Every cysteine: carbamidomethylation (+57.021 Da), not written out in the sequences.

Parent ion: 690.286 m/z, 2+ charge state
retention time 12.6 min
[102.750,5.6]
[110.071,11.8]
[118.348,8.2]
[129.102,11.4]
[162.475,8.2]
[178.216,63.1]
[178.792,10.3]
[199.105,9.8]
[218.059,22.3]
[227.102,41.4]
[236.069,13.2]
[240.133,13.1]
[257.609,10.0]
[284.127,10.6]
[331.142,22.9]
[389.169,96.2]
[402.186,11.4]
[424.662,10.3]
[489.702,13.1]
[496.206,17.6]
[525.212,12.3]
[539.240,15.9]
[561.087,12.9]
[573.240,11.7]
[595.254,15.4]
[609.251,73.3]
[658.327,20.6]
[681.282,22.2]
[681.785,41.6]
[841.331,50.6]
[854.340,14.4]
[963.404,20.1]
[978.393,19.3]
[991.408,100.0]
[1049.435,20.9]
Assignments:
- 991.408: b_9
- 389.169: y_4
- 609.251: b_11 2+
- 841.331: y_8
- 681.785: prec-NH3 2+
- 227.102: int. PE
- 331.142: b_3
- 218.059: b_2
- 681.282: prec-H2O 2+
- 1049.435: y_10
- 963.404: a_9
- 978.393: y_9
- 496.206: b_9 2+
- 539.240: b_5
- 854.340: b_8
- 489.702: y_9 2+
- 525.212: y_10 2+
- 110.071: H immonium
- 402.186: b_4
- 284.127: int. PEG
- 199.105: int. PE-CO
Match: GCLAHGEEHPEGS, probability 99%
Molecular formula: C55H82N18O22S
Calculated monoisotopic mass: 1378.5572 Da
Bonds covered: 7 of 12
Specificity: one end was not made by the enzyme
Order not shown by the fragments: G1-C2, G6-E8, P10-E11, G12-S13

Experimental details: Sample conditions: run type: standard; material: synthetic tryptic peptide pool. These are HCD spectra acquired on Orbitrap Fusion ETD. The peptides are synthetic standards.